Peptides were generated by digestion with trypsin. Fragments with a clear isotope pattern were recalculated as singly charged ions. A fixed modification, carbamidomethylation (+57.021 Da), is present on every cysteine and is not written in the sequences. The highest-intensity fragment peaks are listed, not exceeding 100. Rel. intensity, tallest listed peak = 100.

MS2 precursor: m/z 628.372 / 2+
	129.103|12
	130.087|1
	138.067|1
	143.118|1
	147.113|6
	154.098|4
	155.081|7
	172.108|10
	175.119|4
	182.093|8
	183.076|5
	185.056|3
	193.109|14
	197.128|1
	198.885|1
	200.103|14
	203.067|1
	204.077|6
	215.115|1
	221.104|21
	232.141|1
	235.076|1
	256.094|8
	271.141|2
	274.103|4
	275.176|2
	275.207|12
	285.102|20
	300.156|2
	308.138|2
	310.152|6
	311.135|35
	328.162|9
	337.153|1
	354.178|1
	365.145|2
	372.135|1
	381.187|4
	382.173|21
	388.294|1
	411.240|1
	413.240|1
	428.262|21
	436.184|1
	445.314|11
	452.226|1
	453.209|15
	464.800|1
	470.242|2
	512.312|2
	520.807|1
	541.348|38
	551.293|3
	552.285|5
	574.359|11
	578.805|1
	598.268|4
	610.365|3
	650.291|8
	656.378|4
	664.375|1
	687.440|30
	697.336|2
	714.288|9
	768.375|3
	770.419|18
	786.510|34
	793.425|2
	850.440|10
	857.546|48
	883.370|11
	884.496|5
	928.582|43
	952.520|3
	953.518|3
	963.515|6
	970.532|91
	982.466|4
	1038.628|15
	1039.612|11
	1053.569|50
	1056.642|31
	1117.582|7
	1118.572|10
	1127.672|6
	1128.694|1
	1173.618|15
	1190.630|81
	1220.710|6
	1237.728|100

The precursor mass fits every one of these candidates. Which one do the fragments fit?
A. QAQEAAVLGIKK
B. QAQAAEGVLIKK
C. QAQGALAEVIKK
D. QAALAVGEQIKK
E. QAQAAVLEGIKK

Which one? E, QAQAAVLEGIKK. b and y ions with a match: 10 for A, 12 for B, 10 for C, 7 for D and 14 for E.

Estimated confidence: near certain
Peak assignments: y8 at 857.546, y9 at 928.582, b3-NH3 at 311.135, y7 at 786.510, y10 at 1056.642, y6 at 687.440, b4-NH3 at 382.173, y10-H2O at 1038.628, b5-NH3 at 453.209, b2 at 200.103, y1-H2O at 129.103, y2 at 275.207, y10-NH3 at 1039.612, y5 at 574.359, y4 at 445.314, a2 at 172.108, b9-H2O at 850.440, b3 at 328.162, b2-H2O at 182.093, y1 at 147.113, b3-H2O at 310.152, y11 at 1127.672, b2-NH3 at 183.076, b4-H2O at 381.187, b6-H2O at 551.293, b8-H2O at 793.425, internal AQA at 271.141, internal LEG at 300.156, b7-H2O at 664.375, internal AVLE at 413.240, y9 2+ at 464.800, b5-H2O at 452.226, y1-NH3 at 130.087, y3 at 388.294